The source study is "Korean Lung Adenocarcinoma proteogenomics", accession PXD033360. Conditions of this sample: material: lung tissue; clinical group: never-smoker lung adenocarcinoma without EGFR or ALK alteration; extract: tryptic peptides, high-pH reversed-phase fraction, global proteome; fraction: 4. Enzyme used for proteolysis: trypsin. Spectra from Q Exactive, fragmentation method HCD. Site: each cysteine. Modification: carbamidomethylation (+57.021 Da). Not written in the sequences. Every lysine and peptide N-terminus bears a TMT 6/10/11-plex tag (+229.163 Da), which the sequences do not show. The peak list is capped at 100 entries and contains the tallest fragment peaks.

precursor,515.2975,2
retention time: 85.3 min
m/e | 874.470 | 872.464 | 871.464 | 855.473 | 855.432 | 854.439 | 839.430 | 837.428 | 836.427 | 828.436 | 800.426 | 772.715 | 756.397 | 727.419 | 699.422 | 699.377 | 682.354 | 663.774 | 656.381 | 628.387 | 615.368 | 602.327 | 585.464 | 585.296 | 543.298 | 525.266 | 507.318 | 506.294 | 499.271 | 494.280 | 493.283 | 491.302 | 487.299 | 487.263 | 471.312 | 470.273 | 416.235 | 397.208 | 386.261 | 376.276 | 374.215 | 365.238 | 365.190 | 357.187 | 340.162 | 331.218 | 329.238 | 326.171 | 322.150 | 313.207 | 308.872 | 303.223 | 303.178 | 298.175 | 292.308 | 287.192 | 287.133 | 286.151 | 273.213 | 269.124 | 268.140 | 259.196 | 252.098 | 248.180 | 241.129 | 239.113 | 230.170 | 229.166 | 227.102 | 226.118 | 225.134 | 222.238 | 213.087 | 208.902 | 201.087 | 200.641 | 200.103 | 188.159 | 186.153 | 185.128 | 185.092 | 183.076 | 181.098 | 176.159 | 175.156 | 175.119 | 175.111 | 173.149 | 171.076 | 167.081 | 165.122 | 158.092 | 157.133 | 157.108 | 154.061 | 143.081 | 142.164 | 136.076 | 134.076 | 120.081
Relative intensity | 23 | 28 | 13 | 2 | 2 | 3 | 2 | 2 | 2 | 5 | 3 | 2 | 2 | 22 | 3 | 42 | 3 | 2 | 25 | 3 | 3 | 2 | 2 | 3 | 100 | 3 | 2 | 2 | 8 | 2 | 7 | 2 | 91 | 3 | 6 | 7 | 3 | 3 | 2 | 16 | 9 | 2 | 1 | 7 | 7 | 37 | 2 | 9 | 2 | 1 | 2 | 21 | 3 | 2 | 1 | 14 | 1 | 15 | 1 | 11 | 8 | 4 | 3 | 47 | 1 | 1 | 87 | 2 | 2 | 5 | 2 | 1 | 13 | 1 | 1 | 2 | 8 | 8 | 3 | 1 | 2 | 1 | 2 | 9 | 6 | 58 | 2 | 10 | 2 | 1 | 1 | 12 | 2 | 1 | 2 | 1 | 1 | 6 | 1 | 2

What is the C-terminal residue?
Arginine, R.

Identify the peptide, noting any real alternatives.
TPDIAQR
Confidence: 0.99

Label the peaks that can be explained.
157.11 is y1-H2O, 157.13 is IA-CO internal, 158.09 is y1-NH3, 175.12 is y1, 185.09 is PD-CO internal, 185.13 is IA internal, 200.10 is AQ internal, 213.09 is PD internal, 230.17 is cleaved tag, 286.15 is y2-NH3, 303.18 is y2, 303.22 is a1, 326.17 is PDI internal, 331.22 is b1, 357.19 is y3-NH3, 374.22 is y3, 397.21 is PDIA internal, 470.27 is y4-NH3, 487.30 is y4, 506.29 is prec-H2O++, 525.27 is PDIAQ internal, 543.30 is b3, 585.30 is y5-NH3, 602.33 is y5, 628.39 is a4, 656.38 is b4, 682.35 is y6-NH3, 699.38 is y6, 699.42 is a5, 727.42 is b5, 855.47 is b6

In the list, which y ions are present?
y1, y2, y3, y4, y5 and y6.

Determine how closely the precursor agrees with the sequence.
The computed m/z is 515.2982; the error is therefore -1.3 ppm.

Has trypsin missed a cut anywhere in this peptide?
No site was missed.

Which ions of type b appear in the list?
b1, b3, b4, b5 and b6.